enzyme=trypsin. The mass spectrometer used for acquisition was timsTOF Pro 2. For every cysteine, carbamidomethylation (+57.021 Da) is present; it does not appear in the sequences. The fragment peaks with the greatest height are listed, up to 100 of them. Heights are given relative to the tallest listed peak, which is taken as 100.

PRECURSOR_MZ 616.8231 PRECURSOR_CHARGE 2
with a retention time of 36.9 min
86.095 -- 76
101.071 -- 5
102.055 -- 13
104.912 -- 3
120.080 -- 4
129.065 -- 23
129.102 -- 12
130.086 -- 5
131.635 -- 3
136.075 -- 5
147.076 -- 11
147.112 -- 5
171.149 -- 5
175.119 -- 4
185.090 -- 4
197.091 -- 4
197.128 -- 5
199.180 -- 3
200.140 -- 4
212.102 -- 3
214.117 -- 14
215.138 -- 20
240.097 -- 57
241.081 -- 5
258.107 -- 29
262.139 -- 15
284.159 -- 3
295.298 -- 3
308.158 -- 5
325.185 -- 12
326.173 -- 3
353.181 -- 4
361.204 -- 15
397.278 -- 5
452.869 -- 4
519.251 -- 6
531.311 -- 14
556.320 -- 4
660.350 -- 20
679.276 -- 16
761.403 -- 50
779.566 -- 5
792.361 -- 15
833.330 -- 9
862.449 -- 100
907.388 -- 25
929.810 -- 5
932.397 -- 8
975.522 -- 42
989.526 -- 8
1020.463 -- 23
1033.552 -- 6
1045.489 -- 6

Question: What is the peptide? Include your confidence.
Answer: EQITTEGLVDK
Match probability: 99%

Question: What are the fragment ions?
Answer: 862.449 -> y(8); 86.095 -> immonium L/I; 240.097 -> b(2)-H2O; 761.403 -> y(7); 975.522 -> y(9); 258.107 -> b(2); 660.350 -> y(6); 215.138 -> internal-IT; 262.139 -> y(2); 361.204 -> y(3); 531.311 -> y(5); 102.055 -> a(1); 129.102 -> y(1)-H2O; 147.112 -> y(1); 241.081 -> b(2)-NH3; 197.128 -> internal-IT-H2O; 101.071 -> immonium Q; 130.086 -> y(1)-NH3; 353.181 -> b(3)-H2O
Probable co-eluting peptide: VNLDLCESQR, charge 2, m/z 617.30; its peaks: 175.119 -> y(1); 214.117 -> b(2); 519.251 -> y(4); 679.276 -> y(5); 792.361 -> y(6); 907.388 -> y(7)